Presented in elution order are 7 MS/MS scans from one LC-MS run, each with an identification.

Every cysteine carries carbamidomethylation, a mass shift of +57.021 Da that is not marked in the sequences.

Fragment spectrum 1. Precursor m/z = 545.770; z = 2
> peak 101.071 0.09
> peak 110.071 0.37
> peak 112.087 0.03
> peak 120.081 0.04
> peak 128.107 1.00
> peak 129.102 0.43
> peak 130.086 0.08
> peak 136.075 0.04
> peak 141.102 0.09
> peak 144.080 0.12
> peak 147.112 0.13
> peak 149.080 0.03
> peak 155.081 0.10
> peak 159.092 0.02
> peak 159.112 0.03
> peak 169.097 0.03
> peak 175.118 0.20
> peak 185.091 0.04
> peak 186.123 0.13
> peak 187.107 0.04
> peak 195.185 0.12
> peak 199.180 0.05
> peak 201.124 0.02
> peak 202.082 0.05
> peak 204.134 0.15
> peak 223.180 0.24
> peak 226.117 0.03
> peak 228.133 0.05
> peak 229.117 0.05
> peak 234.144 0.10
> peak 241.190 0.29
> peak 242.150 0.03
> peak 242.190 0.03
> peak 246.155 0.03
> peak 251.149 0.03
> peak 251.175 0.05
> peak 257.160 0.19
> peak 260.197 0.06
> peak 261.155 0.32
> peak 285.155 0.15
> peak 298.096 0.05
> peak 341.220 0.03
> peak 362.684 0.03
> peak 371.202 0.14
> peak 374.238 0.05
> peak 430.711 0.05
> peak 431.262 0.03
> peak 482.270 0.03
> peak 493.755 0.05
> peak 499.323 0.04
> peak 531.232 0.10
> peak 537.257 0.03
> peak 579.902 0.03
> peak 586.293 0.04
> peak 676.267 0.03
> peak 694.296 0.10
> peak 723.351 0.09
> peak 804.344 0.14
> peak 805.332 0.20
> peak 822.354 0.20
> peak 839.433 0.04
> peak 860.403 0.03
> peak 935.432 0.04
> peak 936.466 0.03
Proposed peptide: [Acetyl]-LIQYCHSK [secure, 99%]
Formula: C48H75N13O14S; Share of listed intensity explained: 54%
Annotation: {"128.107": "a1", "129.102": "y1-H2O", "110.071": "Imm-H", "241.190": "a2", "822.354": "y6", "805.332": "y6-NH3", "371.202": "y3", "804.344": "y6-H2O", "147.112": "y1", "234.144": "y2", "531.232": "y4", "694.296": "y5", "101.071": "Imm-Q", "130.086": "y1-NH3", "251.175": "b2-H2O", "298.096": "int CH", "935.432": "y7", "136.075": "Imm-Y", "242.150": "int IQ", "537.257": "prec-NH3^2+"}

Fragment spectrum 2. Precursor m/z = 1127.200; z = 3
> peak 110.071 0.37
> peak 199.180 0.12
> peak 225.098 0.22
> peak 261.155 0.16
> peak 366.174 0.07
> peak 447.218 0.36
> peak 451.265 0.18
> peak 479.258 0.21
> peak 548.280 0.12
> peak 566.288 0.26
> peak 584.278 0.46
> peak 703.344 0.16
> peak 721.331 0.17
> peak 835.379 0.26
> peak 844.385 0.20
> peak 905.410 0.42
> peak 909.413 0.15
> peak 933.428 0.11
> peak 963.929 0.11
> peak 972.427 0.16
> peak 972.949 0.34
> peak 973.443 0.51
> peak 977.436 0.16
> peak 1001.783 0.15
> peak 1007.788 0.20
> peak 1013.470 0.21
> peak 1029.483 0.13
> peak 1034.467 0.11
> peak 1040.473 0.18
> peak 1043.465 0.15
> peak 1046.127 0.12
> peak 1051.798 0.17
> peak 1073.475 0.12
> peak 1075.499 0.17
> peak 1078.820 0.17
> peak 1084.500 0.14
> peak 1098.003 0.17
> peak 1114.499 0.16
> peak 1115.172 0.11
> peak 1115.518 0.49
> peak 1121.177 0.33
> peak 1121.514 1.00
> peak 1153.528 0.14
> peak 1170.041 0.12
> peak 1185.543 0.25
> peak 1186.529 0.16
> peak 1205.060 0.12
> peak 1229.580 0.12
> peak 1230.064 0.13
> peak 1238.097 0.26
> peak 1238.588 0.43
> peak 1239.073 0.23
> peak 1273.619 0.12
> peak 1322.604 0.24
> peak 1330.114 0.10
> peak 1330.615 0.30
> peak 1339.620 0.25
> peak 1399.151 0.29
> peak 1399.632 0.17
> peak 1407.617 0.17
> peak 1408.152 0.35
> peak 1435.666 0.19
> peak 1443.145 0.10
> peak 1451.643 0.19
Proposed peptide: IIDHSHSDGLHTIHEHDLHAAAHNHHGENK [secure, 99%]
Formula: C143H211N51O46; Share of listed intensity explained: 70%; Protein: Zinc transporter ZIP10 (SLC39A10, Q9ULF5)
Annotation: {"1121.514": "prec-NH3^3+", "973.443": "b17^2+ isotope", "584.278": "y5", "1238.588": "y22^2+ isotope", "905.410": "b8", "110.071": "Imm-H", "447.218": "y4", "972.949": "b17^2+", "1121.177": "prec-H2O^3+", "1330.615": "y24-NH3^2+", "1399.151": "y25-NH3^2+", "566.288": "b5", "835.379": "y7", "1238.097": "y22^2+", "1185.543": "y11", "1322.604": "y12", "225.098": "int HS", "479.258": "b4", "844.385": "y15^2+", "1435.666": "y13", "451.265": "a4", "721.331": "y6", "1407.617": "y25^2+", "1051.798": "y28^3+", "1075.499": "b10", "1098.003": "b19^2+", "1114.499": "y10", "972.427": "y8", "261.155": "y2", "977.436": "y17^2+", "703.344": "b6", "1043.465": "y9", "1084.500": "y19^2+", "1029.483": "b18^2+", "199.180": "a2", "548.280": "b5-H2O", "1229.580": "y22-NH3^2+", "963.929": "b17-H2O^2+", "1330.114": "b24^2+", "366.174": "int IDH"}

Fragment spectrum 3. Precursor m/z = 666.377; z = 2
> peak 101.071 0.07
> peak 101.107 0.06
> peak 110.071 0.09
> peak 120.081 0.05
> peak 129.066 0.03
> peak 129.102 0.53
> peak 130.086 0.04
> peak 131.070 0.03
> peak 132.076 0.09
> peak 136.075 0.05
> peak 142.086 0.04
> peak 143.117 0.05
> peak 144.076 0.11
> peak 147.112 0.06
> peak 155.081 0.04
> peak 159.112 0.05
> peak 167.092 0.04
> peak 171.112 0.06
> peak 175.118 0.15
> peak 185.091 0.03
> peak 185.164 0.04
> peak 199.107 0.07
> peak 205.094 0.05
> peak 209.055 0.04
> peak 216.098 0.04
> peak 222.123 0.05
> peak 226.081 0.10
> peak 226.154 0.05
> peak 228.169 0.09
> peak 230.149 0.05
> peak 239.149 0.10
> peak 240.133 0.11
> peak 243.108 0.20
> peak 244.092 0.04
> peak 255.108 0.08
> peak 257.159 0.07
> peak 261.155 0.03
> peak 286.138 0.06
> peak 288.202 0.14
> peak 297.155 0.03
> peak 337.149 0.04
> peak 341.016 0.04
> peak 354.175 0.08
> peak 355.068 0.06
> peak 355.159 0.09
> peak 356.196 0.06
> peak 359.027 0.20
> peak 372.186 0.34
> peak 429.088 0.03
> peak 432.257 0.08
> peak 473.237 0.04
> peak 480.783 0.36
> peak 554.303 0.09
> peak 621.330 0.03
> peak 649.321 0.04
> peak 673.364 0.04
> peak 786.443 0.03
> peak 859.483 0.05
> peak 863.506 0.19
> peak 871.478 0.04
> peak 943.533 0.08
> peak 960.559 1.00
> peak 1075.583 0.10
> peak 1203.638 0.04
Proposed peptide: KQDPPVIHELR [secure, 99%]
Formula: C59H98N18O17; Share of listed intensity explained: 54%; Protein: DnaJ homolog subfamily B member 4 (DNAJB4, Q9UDY4)
Annotation: {"960.559": "y8", "480.783": "y8^2+", "372.186": "b3", "863.506": "y7", "175.118": "y1", "288.202": "y2", "240.133": "b2-NH3", "239.149": "b2-H2O", "1075.583": "y9", "554.303": "y4", "110.071": "Imm-H", "355.159": "b3-NH3", "432.257": "y7^2+", "354.175": "b3-H2O", "943.533": "y8-NH3", "101.071": "Imm-Q", "257.159": "b2", "101.107": "a1", "216.098": "int QD-CO", "244.092": "int QD", "673.364": "int PPVIHE", "1203.638": "y10"}

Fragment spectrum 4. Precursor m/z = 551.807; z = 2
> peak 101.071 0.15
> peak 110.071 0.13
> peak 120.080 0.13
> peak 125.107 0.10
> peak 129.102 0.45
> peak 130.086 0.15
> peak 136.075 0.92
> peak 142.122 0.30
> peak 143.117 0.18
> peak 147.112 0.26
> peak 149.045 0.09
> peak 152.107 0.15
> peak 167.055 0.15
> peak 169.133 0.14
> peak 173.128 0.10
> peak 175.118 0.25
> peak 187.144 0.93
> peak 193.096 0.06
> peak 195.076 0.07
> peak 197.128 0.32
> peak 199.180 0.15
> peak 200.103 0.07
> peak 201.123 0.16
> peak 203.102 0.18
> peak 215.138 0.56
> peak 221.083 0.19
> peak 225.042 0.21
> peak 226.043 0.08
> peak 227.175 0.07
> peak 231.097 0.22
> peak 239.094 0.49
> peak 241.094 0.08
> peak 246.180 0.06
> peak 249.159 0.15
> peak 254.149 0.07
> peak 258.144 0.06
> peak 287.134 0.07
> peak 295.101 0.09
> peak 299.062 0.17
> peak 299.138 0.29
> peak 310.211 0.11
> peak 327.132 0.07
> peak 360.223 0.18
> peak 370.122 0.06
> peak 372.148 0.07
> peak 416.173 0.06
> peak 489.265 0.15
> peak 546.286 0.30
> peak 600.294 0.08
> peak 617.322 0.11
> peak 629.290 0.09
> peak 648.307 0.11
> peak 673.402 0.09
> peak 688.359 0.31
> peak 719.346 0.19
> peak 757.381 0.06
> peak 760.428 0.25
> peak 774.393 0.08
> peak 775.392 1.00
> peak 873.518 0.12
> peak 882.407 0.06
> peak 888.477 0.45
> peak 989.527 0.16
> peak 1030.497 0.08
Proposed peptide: LTISAQENVK [secure, 99%]
Formula: C47H83N13O17; Share of listed intensity explained: 45%; Protein: Intersectin-1 (ITSN1, Q15811)
Annotation: {"775.392": "y7", "187.144": "a2", "215.138": "b2", "129.102": "y1-H2O", "888.477": "y8", "197.128": "b2-H2O", "688.359": "y6", "147.112": "y1", "360.223": "y3", "989.527": "y9", "130.086": "y1-NH3", "101.071": "Imm-Q", "489.265": "y4", "617.322": "y5", "310.211": "b3-H2O", "600.294": "y5-NH3", "287.134": "int SAQ", "372.148": "int QEN", "416.173": "int SAQE", "246.180": "y2", "757.381": "y7-H2O"}

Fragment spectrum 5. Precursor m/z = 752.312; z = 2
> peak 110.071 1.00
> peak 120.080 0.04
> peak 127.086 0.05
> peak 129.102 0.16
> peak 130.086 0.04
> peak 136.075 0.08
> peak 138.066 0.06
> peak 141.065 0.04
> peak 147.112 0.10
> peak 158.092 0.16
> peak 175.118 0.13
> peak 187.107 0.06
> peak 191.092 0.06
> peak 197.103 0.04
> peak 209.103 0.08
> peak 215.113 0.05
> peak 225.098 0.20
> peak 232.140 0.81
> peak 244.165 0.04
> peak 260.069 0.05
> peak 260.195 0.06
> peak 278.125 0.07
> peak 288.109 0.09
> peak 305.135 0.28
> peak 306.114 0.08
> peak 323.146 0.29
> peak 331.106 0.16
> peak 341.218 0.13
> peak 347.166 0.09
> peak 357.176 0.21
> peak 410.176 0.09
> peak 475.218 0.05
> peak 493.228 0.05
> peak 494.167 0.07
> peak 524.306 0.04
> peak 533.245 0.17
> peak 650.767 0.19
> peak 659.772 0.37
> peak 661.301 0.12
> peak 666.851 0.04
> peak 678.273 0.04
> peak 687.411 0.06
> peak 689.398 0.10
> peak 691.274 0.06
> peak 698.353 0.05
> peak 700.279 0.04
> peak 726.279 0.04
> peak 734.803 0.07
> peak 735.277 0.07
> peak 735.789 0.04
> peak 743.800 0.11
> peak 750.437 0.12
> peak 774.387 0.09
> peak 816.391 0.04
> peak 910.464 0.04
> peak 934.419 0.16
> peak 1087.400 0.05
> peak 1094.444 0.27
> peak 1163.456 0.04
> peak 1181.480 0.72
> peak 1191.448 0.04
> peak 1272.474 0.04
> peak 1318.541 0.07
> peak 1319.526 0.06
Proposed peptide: NAHSCCLQWN[Deamidated]GR [secure, 99%]
Formula: C60H90N22O20S2; Share of listed intensity explained: 66%; Protein: E3 ubiquitin-protein ligase TRIM47 (TRIM47, Q96LD4)
Annotation: {"110.071": "Imm-H", "232.140": "y2", "1181.480": "y9", "659.772": "y10^2+", "323.146": "b3", "305.135": "b3-H2O", "1094.444": "y8", "225.098": "int HS", "650.767": "y10-H2O^2+", "533.245": "y4", "158.092": "a2", "934.419": "y7", "175.118": "y1", "661.301": "y5", "743.800": "prec-NH3^2+", "347.166": "y3", "410.176": "b4", "774.387": "y6", "209.103": "int AH", "1318.541": "y10", "215.113": "y2-NH3", "1272.474": "b10", "197.103": "int HS-CO"}

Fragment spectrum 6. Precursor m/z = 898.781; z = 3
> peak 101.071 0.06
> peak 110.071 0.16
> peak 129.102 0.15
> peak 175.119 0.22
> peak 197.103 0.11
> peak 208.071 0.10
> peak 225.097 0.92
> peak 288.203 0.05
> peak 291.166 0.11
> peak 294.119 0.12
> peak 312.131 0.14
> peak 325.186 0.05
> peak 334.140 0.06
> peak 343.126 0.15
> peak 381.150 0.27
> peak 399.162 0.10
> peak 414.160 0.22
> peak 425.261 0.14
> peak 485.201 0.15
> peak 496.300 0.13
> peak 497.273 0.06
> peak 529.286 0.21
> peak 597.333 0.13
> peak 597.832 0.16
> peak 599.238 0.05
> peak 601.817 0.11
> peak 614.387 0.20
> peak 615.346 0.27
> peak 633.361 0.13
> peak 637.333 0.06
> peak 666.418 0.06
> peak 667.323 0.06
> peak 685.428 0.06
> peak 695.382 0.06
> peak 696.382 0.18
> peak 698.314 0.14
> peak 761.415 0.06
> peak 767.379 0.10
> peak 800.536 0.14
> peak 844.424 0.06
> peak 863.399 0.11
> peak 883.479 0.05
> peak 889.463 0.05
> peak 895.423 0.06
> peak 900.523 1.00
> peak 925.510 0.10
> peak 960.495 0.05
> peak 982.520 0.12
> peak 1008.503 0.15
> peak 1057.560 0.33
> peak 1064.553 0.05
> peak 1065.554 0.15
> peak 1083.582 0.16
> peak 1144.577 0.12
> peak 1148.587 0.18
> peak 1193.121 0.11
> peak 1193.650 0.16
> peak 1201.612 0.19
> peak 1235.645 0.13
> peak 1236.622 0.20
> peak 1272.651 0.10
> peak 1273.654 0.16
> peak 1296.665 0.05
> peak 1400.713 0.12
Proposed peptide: SHSSPASLQLGTGAGAAGSPAQQHAHLR [secure, 99%]
Formula: C112H180N40O38; Share of listed intensity explained: 50%; Protein: WW domain-containing transcription regulator protein 1 (WWTR1, Q9GZV5)
Annotation: {"225.097": "b2", "1057.560": "y9", "381.150": "b4-H2O", "175.119": "y1", "529.286": "y9^2+", "1201.612": "y11", "1148.587": "y24^2+", "110.071": "Imm-H", "1273.654": "y12 isotope", "1008.503": "b10", "425.261": "y3", "312.131": "b3", "496.300": "y4", "633.361": "y5", "1235.645": "y26^2+", "294.119": "b3-H2O", "1400.713": "y14", "1144.577": "y10", "197.103": "a2", "399.162": "b4", "1272.651": "y12", "767.379": "b8", "761.415": "y6", "101.071": "Imm-Q", "895.423": "b9", "497.273": "int PASLQ", "667.323": "b15-H2O^2+", "960.495": "y8", "1064.553": "y22^2+", "288.203": "y2", "889.463": "y7"}

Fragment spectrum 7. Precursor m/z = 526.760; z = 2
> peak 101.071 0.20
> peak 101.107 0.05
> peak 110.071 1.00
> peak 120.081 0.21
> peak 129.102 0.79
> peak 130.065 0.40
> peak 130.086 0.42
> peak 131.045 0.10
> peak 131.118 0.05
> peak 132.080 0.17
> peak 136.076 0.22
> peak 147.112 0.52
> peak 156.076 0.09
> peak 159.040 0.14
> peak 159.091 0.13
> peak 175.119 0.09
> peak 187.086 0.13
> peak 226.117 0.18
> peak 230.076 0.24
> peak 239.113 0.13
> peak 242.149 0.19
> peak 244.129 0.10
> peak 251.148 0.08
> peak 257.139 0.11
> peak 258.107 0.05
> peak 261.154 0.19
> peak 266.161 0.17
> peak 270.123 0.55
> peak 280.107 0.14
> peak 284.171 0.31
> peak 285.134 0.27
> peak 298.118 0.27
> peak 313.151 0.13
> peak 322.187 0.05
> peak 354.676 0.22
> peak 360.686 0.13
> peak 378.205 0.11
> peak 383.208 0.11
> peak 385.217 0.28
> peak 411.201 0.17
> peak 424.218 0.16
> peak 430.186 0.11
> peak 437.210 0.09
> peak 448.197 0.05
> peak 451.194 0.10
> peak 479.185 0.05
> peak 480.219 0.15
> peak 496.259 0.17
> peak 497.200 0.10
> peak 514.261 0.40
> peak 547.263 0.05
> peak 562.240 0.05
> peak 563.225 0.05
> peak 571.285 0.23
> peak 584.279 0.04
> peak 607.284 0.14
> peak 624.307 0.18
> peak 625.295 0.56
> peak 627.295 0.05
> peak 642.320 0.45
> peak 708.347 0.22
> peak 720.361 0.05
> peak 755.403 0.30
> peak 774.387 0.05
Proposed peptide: [Gln->pyro-Glu]-QWLQETHK [secure, 99%]
Formula: C48H69N13O14; Share of listed intensity explained: 60%; Protein: SEC14-like protein 1 (SEC14L1, Q92503)
Annotation: {"110.071": "Imm-H", "129.102": "y1-H2O", "625.295": "y5-NH3", "270.123": "a2", "147.112": "y1", "642.320": "y5", "130.086": "y1-NH3", "514.261": "y4", "284.171": "y2", "755.403": "y6", "385.217": "y3", "298.118": "b2", "101.071": "Imm-Q", "242.149": "int LQ", "624.307": "y5-H2O", "266.161": "y2-H2O", "411.201": "b3", "280.107": "b2-H2O", "239.113": "int TH", "313.151": "y5-NH3^2+", "159.091": "Imm-W", "378.205": "y6^2+", "383.208": "a3", "258.107": "int QE", "101.107": "Imm-K"}

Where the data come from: The biological material was derived from Homo sapiens. Conditions of this sample: run type: fraction series; strain: MHCC97H; material: cells; health: hepatocellular carcinoma; method: Q Exactive, data-dependent LC-MS/MS. Which fragmentation method? HCD.